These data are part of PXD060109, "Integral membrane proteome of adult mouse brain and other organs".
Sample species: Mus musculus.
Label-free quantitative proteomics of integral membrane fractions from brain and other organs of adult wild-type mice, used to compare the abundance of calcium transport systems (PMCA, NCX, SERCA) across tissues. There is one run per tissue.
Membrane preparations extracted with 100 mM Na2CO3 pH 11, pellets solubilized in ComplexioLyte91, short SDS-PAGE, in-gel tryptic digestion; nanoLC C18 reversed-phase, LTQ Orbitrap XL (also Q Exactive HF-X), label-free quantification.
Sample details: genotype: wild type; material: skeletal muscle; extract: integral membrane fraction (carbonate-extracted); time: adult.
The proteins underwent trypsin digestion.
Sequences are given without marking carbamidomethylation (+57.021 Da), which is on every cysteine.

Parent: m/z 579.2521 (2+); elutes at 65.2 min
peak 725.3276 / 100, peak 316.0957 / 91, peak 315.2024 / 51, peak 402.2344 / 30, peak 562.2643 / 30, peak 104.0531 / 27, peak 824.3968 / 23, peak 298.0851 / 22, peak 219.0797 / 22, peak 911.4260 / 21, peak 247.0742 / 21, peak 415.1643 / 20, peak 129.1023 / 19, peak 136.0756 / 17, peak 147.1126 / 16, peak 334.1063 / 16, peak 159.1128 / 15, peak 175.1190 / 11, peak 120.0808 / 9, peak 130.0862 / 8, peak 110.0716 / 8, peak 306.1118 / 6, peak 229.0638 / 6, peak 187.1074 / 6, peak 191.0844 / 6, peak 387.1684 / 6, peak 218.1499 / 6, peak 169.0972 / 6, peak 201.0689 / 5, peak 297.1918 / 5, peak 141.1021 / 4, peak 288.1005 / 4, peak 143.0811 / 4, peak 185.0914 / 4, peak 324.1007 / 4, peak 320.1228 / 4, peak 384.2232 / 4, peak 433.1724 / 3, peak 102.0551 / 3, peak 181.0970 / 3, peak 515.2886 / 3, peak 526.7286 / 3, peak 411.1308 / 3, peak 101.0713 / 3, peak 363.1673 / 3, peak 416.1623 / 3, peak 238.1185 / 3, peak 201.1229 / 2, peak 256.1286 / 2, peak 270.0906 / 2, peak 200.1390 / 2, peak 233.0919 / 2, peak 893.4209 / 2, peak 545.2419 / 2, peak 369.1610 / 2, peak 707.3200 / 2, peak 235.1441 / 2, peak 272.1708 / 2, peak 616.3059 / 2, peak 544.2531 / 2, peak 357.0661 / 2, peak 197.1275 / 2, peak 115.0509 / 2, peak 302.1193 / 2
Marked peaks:
147.1126 → y1 +K
218.1499 → y2 +A
315.2024 → y3 +P
402.2344 → y4 +S
562.2643 → y5 +C
725.3276 → y6 +Y
363.1673 → y6++
824.3968 → y7 +V
911.4260 → y8 +S
247.0742 → b2 +[Formyl]-SM
334.1063 → b3 +S
433.1724 → b4 +V
129.1023 → y1-H2O
130.0862 → y1-NH3
200.1390 → y2-H2O
201.1229 → y2-NH3
297.1918 → y3-H2O
384.2232 → y4-H2O
544.2531 → y5-H2O
545.2419 → y5-NH3
707.3200 → y6-H2O
893.4209 → y8-H2O
229.0638 → b2-H2O
316.0957 → b3-H2O
415.1643 → b4-H2O
219.0797 → a2
306.1118 → a3
141.1021 → PA-CO internal
159.1128 → SV-CO internal
169.0972 → PA internal
185.0914 → SP internal
187.1074 → SV internal
238.1185 → SPA-H2O internal
256.1286 → SPA internal
324.1007 → YC internal
411.1308 → YCS internal
416.1623 → CSPA internal
104.0531 → immonium M
136.0756 → immonium Y
Candidate: [Formyl]-SMSVYCSPAK, good, 85%; or S[Formyl]MSVYCSPAK, speculative, 5%
PTMs: formylation on the N-terminus | Precursor mass error: +0.3 ppm | Intensity explained: 84% | Backbone bonds with an ion: 8 of 9 | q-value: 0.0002 | Protein: Sarcoplasmic/endoplasmic reticulum calcium ATPase 1 (Atp2a1, Q8R429) | Location: 493-502 | Organism: Mus musculus | Precursor neutral mass: 1156.490 Da